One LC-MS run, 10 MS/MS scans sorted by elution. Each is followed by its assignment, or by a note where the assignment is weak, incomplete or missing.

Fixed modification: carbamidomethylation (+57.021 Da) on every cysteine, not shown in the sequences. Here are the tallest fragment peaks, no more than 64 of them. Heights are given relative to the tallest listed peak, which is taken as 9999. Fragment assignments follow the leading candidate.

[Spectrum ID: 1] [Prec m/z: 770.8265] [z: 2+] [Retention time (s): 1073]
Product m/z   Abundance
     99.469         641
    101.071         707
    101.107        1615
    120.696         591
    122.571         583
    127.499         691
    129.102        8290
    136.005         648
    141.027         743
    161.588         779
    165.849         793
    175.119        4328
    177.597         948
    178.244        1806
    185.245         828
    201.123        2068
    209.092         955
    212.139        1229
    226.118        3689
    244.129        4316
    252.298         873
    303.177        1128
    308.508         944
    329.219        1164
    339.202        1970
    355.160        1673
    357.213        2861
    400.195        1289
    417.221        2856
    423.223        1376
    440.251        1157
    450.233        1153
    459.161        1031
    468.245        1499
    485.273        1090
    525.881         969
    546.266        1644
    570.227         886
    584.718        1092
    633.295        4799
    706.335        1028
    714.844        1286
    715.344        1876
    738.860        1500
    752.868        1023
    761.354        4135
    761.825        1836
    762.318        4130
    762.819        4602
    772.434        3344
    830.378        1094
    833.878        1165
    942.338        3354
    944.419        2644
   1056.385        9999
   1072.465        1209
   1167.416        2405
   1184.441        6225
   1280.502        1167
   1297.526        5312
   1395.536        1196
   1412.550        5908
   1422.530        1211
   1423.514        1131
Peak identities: nothing assigned
Peptide call: none found

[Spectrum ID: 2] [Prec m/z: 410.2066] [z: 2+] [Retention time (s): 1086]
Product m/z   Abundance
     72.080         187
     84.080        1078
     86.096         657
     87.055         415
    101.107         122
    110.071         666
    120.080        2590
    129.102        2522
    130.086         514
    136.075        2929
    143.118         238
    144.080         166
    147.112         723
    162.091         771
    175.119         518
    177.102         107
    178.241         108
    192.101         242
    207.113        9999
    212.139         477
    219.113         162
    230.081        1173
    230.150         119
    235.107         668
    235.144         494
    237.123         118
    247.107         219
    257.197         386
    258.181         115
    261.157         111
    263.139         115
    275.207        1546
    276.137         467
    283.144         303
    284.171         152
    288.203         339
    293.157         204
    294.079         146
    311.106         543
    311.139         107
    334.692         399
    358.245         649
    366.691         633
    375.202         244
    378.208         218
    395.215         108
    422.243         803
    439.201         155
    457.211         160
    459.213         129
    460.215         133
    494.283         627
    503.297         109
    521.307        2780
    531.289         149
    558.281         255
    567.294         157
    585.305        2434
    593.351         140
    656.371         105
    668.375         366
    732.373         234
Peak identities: nothing assigned
Peptide call: none found

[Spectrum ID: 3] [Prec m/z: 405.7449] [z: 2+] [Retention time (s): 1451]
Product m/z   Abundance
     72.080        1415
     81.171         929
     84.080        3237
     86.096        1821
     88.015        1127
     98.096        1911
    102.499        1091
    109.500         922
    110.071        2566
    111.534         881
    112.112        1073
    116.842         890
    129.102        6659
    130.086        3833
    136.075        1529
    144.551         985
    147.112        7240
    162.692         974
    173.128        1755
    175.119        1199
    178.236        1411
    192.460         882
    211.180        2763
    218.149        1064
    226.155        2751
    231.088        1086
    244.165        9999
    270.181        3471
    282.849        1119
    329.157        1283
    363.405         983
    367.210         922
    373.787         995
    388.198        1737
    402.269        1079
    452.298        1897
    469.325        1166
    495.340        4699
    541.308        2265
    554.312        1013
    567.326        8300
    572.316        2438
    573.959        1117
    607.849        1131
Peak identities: nothing assigned
Peptide call: no confident match

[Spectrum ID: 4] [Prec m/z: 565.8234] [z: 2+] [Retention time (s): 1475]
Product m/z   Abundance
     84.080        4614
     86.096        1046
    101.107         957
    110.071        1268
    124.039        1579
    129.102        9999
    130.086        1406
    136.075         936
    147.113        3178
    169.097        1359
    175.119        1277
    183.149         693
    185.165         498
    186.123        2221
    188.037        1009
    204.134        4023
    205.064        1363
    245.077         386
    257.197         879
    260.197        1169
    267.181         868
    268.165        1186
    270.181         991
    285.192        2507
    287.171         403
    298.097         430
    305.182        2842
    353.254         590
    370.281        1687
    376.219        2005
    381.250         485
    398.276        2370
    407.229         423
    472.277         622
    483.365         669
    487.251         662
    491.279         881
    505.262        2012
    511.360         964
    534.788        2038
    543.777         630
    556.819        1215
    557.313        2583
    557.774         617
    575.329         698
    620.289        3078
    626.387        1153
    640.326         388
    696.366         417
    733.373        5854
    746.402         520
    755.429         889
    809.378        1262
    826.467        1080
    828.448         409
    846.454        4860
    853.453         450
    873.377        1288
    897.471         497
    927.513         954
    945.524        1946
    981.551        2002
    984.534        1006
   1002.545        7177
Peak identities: nothing assigned
Peptide call: no peptide assigned

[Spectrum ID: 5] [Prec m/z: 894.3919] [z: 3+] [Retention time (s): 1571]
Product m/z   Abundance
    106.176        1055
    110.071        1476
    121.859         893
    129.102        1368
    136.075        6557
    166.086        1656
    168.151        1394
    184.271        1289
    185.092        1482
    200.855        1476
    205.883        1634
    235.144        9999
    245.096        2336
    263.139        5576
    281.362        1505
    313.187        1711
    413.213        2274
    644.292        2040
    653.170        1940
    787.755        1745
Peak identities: 136.075 (imm(Y)), 235.144 (a2), 263.139 (b2), 413.213 (y7 2+)
Peptide call: YVCDPENIM(ox)SAAMRDSTDTYIGR 0.30; alternatively YVCDPENIMSAAM(ox)RDSTDTYIGR 0.25
Positional isomers that this scan does not fully resolve.

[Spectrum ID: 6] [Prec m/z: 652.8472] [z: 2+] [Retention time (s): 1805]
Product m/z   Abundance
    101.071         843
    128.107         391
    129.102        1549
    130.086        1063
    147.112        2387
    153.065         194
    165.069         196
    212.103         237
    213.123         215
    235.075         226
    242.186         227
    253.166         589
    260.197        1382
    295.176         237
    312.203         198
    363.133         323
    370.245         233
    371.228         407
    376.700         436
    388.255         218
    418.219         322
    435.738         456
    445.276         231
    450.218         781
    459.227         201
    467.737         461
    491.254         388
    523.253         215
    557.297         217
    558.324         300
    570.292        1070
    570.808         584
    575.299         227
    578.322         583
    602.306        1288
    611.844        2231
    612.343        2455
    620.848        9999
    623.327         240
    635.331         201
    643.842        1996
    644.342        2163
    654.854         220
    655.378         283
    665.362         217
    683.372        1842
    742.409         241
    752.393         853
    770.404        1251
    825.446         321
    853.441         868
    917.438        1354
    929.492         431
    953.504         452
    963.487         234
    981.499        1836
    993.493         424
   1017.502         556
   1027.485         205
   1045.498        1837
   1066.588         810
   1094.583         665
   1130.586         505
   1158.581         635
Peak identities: nothing assigned
Peptide call: none found

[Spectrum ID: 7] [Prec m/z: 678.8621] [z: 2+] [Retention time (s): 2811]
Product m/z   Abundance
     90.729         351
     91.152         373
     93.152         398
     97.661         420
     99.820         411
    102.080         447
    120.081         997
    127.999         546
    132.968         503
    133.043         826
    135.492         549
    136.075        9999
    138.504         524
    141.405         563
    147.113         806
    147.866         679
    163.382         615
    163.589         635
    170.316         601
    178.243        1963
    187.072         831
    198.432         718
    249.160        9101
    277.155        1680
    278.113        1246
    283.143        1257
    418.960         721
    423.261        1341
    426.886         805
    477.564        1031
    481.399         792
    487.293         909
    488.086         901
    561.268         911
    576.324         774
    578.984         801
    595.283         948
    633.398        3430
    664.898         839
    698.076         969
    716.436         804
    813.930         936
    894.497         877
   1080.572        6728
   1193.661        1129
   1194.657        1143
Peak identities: 120.081 (imm(F)), 136.075 (imm(Y)), 147.113 (y1), 187.072 (internal GE), 249.160 (a2), 277.155 (b2), 423.261 (y3), 487.293 (internal PLYL), 633.398 (y5), 1080.572 (y9), 1193.661 (y10), 1194.657 (y10 isotope)
Peptide call: YLGENFPLYLK 0.85

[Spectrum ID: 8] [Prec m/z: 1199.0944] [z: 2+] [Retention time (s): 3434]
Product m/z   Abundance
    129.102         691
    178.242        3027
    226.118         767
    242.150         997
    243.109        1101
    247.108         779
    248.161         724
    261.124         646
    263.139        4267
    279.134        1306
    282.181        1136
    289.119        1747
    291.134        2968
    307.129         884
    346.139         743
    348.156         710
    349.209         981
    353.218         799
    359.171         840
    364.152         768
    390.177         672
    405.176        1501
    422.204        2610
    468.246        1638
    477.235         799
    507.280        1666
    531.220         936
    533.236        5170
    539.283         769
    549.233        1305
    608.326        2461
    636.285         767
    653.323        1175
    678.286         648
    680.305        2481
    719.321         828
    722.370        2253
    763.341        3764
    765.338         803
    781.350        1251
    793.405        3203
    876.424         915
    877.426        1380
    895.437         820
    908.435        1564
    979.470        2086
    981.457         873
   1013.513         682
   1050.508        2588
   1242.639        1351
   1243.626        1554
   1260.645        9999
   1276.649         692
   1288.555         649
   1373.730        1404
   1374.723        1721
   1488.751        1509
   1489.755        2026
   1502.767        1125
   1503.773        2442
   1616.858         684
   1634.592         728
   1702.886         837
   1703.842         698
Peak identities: nothing assigned
Peptide call: unidentified

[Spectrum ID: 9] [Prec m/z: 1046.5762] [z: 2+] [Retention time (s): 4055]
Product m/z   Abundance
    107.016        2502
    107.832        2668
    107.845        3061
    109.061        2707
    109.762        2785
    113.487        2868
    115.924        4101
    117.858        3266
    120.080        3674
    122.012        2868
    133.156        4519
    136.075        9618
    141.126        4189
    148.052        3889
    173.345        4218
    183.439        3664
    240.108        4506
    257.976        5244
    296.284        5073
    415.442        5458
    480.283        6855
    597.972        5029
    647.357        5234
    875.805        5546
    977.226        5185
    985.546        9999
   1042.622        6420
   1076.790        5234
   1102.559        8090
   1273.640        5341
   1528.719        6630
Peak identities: nothing assigned
Peptide call: unidentified

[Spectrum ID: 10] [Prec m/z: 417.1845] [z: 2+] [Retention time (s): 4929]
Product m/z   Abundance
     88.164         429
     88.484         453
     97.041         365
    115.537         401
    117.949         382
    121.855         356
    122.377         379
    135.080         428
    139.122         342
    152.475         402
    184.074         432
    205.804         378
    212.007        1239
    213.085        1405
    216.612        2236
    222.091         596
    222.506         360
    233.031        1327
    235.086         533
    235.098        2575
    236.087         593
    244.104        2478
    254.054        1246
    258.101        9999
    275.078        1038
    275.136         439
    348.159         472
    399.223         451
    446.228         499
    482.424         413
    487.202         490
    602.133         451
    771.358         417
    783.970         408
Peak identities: nothing assigned
Peptide call: not identified

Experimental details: The sample was obtained from Prevotella intermedia ATCC 25611 = DSM 20706. The sample: strain: ATCC 25611; medium: brain-heart infusion and tryptic soy broth with hemin, vitamin K and cysteine; time: 24 h growth. Protease for the digest: trypsin. The measurements were made on Orbitrap Fusion Lumos.